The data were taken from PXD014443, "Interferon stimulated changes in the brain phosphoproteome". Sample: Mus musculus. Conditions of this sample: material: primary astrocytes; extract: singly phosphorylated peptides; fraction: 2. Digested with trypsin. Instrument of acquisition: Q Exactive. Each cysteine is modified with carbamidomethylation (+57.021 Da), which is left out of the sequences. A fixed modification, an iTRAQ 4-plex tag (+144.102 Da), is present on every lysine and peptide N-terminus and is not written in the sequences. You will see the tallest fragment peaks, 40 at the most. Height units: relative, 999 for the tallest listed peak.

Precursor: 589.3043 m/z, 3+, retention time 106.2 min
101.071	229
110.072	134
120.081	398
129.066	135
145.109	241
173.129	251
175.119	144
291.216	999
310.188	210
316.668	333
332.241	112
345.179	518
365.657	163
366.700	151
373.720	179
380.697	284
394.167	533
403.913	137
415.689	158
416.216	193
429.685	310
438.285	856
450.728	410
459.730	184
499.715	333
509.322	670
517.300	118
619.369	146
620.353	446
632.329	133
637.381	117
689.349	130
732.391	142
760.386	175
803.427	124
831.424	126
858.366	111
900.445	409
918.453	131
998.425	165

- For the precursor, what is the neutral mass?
  Using (m/z − 1.00728) × 3, the mass is 1764.891 Da.

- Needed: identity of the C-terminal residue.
  K, that is, lysine.

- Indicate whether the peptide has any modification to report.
  Yes, phosphorylation on S3.

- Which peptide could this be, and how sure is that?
  1. RFS[Phospho]DGAASIQAFK	99%

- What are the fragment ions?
  291.216 is y1, 438.285 is y2, 509.322 is y3, 637.381 is y4, 365.657 is b4²⁺, 394.167 is b5²⁺, 858.366 is b6, 429.685 is b6²⁺, 619.369 is y4-H2O, 620.353 is y4-NH3, 517.300 is b3-H3PO4, 632.329 is b4-H3PO4, 316.668 is b4-H3PO4²⁺, 689.349 is b5-H3PO4, 345.179 is b5-H3PO4²⁺, 760.386 is b6-H3PO4, 380.697 is b6-H3PO4²⁺, 831.424 is b7-H3PO4, 416.216 is b7-H3PO4²⁺, 918.453 is b8-H3PO4, 998.425 is b8-H2O, 459.730 is b8-H3PO4²⁺, 499.715 is b8-H2O²⁺, 129.066 is int. GA, 101.071 is imm Q, 120.081 is imm F, 145.109 is intact tag

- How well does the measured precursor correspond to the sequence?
  By calculation the m/z is 589.3007, which means an error of +6.1 ppm.

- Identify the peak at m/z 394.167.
  What appears at m/z 394.167 is b5²⁺, namely the first 5 residues (RFSDG), charge 2+.

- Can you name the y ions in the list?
  y1, y2, y3 and y4.

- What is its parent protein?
  Serine/threonine-protein kinase SIK3 (Sik3, Q6P4S6), residues 672 to 684.